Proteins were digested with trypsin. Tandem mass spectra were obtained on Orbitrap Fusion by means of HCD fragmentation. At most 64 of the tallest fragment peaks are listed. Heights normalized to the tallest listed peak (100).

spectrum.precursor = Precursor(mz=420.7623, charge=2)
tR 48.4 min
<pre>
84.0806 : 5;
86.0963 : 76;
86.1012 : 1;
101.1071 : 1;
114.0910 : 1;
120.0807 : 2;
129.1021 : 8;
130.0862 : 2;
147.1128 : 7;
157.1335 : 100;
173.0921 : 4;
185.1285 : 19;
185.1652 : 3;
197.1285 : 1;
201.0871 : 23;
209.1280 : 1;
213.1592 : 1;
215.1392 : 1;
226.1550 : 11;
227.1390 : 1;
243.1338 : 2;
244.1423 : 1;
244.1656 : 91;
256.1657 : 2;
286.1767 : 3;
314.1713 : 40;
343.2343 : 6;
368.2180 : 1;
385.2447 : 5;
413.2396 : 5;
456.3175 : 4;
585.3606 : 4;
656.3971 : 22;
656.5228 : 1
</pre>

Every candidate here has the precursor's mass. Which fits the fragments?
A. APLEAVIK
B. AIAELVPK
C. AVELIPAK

B, sequence AIAELVPK.

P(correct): 99%
Assigned peaks:
157.1335  a_2
244.1656  y_2
86.0963  imm(L/I)
314.1713  int(IAE)
201.0871  int(AE)
656.3971  y_6
185.1285  b_2
226.1550  y_2-H2O
129.1021  y_1-H2O
147.1128  y_1
343.2343  y_3
385.2447  y_7++
413.2396  int(AELV)
84.0806  imm(K-NH3)
456.3175  y_4
585.3606  y_5
173.0921  int(AE-CO)
185.1652  int(LV-CO)
243.1338  int(EL)
256.1657  b_3
130.0862  y_1-NH3
101.1071  imm(K)
197.1285  int(VP)
215.1392  int(EL-CO)
213.1592  int(LV)
227.1390  y_2-NH3